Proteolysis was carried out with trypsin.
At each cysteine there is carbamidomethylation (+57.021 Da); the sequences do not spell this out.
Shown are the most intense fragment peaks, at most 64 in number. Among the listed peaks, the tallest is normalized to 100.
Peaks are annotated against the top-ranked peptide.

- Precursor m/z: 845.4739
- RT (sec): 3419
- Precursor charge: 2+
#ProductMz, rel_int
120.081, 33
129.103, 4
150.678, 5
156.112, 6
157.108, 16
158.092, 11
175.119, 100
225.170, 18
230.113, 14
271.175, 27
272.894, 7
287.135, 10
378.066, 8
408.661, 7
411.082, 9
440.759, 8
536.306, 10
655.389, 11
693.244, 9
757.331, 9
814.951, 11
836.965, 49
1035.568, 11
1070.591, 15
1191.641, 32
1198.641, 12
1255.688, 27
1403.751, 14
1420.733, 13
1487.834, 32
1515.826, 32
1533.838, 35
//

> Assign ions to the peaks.
175.119: y1
1035.568: y9
1191.641: y11
1420.733: y13
1533.838: y14
655.389: b6
1070.591: b10
1198.641: b11
1255.688: b12
1515.826: b14
157.108: y1-H2O
158.092: y1-NH3
271.175: y2-NH3
1403.751: y13-NH3
1487.834: a14
836.965: p-NH3 2+
230.113: int TQ
287.135: int TQG
120.081: imm F

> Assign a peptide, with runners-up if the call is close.
RITQGVNSLTQGFIR
Confidence: 0.99

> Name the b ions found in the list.
b6, b10, b11, b12 and b14.

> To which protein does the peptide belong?
Phospholipid-binding protein (BB451_07265, A0AB73SD51, Helicobacter pylori), residues 92 to 106 (shared; other genes: 9).

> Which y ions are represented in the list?
y1, y9, y11, y13 and y14.

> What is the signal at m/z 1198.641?
The ion observed at m/z 1198.641 is b11. It represents the first 11 residues (RITQGVNSLTQ), charge 1+.